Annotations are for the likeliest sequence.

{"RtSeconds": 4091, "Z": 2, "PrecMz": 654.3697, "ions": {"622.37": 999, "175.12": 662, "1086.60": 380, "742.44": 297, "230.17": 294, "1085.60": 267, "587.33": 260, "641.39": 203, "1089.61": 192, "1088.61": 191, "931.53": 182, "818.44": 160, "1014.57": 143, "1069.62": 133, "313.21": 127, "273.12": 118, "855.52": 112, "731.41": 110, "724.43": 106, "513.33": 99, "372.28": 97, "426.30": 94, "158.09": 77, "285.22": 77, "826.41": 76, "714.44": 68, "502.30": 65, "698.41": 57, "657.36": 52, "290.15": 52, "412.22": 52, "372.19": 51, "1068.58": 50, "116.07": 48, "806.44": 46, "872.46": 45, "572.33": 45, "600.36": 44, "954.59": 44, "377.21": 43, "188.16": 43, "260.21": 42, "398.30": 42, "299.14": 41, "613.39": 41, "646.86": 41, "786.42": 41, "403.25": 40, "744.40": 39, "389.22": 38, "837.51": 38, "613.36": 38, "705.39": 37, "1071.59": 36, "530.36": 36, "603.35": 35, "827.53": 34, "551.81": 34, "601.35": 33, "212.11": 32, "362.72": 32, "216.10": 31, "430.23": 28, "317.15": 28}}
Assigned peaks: 622.37 (p-CH4SO 2+); 175.12 (y1); 742.44 (b5-CH4SO); 230.17 (tag ion); 641.39 (b4-CH4SO); 931.53 (y8); 818.44 (y7); 1069.62 (b8-CH4SO); 273.12 (y2-NH3); 855.52 (b6-CH4SO); 731.41 (y6); 513.33 (b3-CH4SO); 426.30 (b2-CH4SO); 158.09 (y1-NH3); 502.30 (y4); 290.15 (y2); 372.19 (y3-NH3); 806.44 (b5); 954.59 (b7-CH4SO); 377.21 (b1); 299.14 (internal SQT-H2O); 389.22 (y3); 705.39 (b4); 603.35 (y5); 430.23 (internal LSQT); 317.15 (internal SQT)
Possible sequences:
1. [TMT6plex]-M[Oxidation]LSQTIVDR [0.99]
Formula: C52[13C]4H99N14[15N]O18S
Precursor error: +10.0 ppm
Intensity explained: 57%
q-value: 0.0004
Protein match: D-lactate dehydrogenase (Cytochrome) (Dhaf_4382, B8FVI5)
Protein positions: 1-9
Measured neutral mass: 1306.725 Da
Stretches of unproven order: none

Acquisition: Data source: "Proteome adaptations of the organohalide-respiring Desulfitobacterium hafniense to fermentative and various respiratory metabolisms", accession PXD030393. The sample was prepared from Desulfitobacterium hafniense DCB-2. Recorded for this sample: strain: DCB-2; material: cells; extract: OFF-Gel peptide fraction; fraction: 06. Protease used: trypsin. Fragment spectra were generated by HCD and measured on Orbitrap Fusion Lumos.